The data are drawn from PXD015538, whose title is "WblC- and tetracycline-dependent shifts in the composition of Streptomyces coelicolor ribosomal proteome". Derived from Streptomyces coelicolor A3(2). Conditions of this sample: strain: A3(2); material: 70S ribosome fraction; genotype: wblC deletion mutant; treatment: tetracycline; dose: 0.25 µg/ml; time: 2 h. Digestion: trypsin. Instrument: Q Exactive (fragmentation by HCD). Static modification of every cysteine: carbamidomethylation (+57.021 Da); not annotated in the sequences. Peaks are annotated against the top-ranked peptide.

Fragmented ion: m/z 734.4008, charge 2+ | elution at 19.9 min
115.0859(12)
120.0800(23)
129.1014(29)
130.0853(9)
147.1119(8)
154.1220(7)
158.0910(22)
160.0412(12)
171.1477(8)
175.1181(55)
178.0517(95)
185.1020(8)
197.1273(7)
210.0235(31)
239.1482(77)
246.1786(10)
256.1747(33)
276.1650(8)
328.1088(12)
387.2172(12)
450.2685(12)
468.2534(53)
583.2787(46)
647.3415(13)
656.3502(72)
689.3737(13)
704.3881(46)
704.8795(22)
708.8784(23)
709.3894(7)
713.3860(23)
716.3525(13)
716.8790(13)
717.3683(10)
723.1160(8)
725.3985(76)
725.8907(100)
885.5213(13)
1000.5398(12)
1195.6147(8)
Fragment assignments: 175.12 y1 +R, 885.52 y7, 1000.54 y8 +D, 256.17 b2 +VR, 468.25 b4 +PD, 583.28 b5 +D, 647.34 b11^2, 158.09 y1-NH3, 239.15 b2-NH3, 725.40 precursor-H2O^2, 725.89 precursor-NH3^2, 328.11 internal PDD
ID: VRPDDVVQVRER
Certainty: probable
Theoretical neutral mass: 1466.7954 Da | Precursor error: -5.7 ppm | Share of listed intensity explained: 48% | Backbone bonds with an ion: 4 of 11 | Protein: Small ribosomal subunit protein uS4 (rpsD, Q9KXP5) | Location: 133-144 | Protein's organism: Streptomyces coelicolor | Stretches of unproven order: V1-R2, P3-D4, V6-E11